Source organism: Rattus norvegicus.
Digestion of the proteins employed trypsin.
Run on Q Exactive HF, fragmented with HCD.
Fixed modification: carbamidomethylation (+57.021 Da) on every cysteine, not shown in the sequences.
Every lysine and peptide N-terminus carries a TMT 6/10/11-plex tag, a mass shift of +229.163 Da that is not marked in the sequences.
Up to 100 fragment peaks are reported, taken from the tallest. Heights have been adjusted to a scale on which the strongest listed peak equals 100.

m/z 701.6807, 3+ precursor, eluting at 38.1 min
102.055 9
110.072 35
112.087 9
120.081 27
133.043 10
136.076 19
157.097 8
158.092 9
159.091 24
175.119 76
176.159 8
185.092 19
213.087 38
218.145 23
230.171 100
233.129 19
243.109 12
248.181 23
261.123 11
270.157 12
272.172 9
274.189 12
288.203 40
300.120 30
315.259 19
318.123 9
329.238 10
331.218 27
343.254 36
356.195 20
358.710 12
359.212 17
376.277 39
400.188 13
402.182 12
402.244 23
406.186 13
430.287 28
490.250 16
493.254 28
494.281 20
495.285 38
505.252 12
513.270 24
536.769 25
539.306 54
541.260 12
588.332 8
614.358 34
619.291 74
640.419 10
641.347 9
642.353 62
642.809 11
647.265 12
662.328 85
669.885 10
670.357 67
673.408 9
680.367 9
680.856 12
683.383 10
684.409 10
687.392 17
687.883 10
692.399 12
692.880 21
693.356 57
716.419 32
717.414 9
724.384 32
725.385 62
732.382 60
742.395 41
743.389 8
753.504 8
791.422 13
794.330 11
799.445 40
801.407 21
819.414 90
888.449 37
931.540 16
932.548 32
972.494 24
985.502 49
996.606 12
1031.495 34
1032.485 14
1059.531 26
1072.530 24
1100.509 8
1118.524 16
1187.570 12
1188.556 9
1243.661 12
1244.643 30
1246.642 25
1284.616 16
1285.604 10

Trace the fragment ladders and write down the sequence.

A precursor at m/z 701.6807 with charge 3+ means a neutral mass of 2102.020 Da.

Beginning at water plus a proton (19.018), read the y ions from the C-terminus:
y1 175.119: +156.101 = R
y2 274.189: +99.070 = V
y3 402.244: +128.055 = Q
y4 539.306: +137.062 = H
y5 725.385: +186.079 = W
y6 888.449: +163.064 = Y
y7 985.502: +97.053 = P
y8 1072.530: +87.028 = S
y9 1187.570: +115.040 = D
y10 1284.616: +97.046 = P
Between the last y ion and the whole peptide (MH+): 818.41 = a stretch that the mass alone does not identify

In the b series, reading runs from the N-terminus and begins at a proton (1.007):
b1 359.212: +358.205 = E with the terminal +229.16
b2 490.250: +131.038 = M
b3 619.291: +129.041 = E
b4 732.382: +113.091 = L/I
b5 819.414: +87.032 = S
b7 1031.495: +212.081 = a gap that may be D + P (this step gives no order)
b8 1118.524: +87.029 = S

matched_peptide = EMELSPDSPYWHQVR; calculated_mass = 2102.009 Da. The steps do not tell L from I, so the letters chosen there are not shown by the ladders.

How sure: very strong, 99%
Peak labels: 102.055 is Imm-E, 110.072 is Imm-H, 112.087 is Imm-R-NH3, 136.076 is Imm-Y, 158.092 is y1-NH3, 159.091 is Imm-W, 175.119 is y1, 230.171 is tag ion, 270.157 is y4(2+), 274.189 is y2, 300.120 is internal SPD, 331.218 is a1, 359.212 is b1, 402.244 is y3, 490.250 is b2, 493.254 is y7(2+), 536.769 is y8(2+), 539.306 is y4, 619.291 is b3, 642.809 is y10(2+), 725.385 is y5, 732.382 is b4, 791.422 is a5, 801.407 is b5-H2O, 819.414 is b5, 888.449 is y6, 985.502 is y7, 1031.495 is b7, 1072.530 is y8, 1100.509 is b8-H2O, 1118.524 is b8, 1187.570 is y9, 1284.616 is y10